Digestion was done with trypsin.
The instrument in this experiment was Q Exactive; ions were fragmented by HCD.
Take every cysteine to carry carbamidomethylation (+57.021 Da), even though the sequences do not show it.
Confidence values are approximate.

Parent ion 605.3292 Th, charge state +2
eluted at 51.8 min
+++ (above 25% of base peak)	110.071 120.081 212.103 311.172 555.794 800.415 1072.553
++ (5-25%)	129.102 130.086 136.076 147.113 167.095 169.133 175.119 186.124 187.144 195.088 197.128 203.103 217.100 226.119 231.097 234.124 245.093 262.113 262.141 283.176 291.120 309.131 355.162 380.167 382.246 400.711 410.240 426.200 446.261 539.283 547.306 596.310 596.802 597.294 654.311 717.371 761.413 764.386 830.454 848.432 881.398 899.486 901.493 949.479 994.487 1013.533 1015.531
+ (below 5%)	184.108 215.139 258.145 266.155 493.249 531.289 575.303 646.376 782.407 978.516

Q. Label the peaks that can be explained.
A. {"y1": 147.113, "y2": 262.141, "y4": 446.261, "y5": 575.303, "y7": 800.415, "y7++": 400.711, "y8": 899.486, "y9": 1013.533, "y10++": 555.794, "b2": 197.128, "b3": 311.172, "b4": 410.240, "b7": 764.386, "y1-H2O": 129.102, "y1-NH3": 130.086, "y7-H2O": 782.407, "a2": 169.133, "a3": 283.176, "a4": 382.246, "int(PQE)": 355.162, "int(PQEA)": 426.200, "int(PQEAL)": 539.283, "int(PQEALD)": 654.311}

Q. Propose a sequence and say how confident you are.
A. VPNVPQEALDK
Confidence in the match: confident

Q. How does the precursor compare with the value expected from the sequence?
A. By calculation the m/z is 605.3273, which means an error of +3.1 ppm.

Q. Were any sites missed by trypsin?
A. No, none.